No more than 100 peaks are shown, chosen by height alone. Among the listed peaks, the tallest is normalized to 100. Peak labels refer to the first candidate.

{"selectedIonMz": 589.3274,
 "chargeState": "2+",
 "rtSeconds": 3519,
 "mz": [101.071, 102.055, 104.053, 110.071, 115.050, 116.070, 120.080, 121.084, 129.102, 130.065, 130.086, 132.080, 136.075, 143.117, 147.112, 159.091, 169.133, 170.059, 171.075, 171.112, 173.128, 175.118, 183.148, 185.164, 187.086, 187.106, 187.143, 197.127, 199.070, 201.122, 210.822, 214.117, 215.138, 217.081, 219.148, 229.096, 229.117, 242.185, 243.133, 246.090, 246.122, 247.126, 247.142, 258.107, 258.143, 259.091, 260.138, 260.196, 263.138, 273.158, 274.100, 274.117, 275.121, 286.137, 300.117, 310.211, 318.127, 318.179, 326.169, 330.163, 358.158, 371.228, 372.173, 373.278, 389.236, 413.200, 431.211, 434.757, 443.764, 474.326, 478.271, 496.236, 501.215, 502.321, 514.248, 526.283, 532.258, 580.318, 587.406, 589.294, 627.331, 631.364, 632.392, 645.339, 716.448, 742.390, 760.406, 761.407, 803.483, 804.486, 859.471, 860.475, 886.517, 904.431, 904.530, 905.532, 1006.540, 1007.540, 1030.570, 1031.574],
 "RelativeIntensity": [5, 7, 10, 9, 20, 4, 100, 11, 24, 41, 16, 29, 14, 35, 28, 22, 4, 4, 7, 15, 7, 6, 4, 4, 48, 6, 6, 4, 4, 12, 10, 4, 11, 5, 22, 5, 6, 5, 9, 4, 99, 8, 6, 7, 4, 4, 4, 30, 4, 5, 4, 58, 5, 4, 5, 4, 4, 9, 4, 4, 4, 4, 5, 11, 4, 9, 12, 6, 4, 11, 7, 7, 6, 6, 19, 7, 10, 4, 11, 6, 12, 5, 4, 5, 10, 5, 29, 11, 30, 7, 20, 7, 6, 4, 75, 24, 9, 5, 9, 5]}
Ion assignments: y1 147.112 | y2 260.196 | y3 373.278 | y4 474.326 | y5 587.406 | y6 716.448 | y7 803.483 | y8 904.530 | b2 274.117 | y1-H2O 129.102 | y1-NH3 130.086 | y2-H2O 242.185 | y8-H2O 886.517 | y8-H2O²⁺ 443.764 | a2 246.122 | precursor-H2O²⁺ 580.318 | internal TSE-H2O 300.117 | internal TSE 318.127 | internal SEL 330.163 | internal TSEL 431.211 | imm E 102.055 | imm W 159.091 | a2 iso1 247.126 | b2 iso1 275.121 | y7 iso1 804.486 | y8 iso1 905.532
ID: SWTSELTILK, probability 0.99
Mods: none
Monoisotopic mass: 1176.6390 Da
Mass error: +1.0 ppm
Explained intensity: 40%
Bonds covered: 8 of 9
Order taken from the database: S1-W2

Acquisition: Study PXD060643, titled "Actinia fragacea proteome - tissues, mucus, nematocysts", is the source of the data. The sample was prepared from Actinia fragacea. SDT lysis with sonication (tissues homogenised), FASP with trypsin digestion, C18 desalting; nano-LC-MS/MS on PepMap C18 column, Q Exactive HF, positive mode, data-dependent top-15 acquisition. Recorded for this sample: extract: SDT buffer protein extract, trypsin digest. Proteins were digested with trypsin. Fragmentation by HCD; spectra measured on Q Exactive HF.